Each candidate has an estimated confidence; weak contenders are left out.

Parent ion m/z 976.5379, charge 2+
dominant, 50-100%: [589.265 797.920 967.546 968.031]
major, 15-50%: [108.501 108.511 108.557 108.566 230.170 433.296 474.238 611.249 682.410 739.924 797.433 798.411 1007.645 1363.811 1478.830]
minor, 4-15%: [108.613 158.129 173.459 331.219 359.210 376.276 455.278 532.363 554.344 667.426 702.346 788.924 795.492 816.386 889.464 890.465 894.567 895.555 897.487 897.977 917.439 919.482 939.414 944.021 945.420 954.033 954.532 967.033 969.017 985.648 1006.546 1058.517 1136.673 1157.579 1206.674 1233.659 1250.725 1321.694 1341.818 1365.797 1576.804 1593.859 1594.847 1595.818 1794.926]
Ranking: no confident match

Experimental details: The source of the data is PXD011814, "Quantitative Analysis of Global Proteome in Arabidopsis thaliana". Sample species: Arabidopsis thaliana. The sample: material: seedling. The proteins had been digested by trypsin. Measured on Q Exactive (HCD).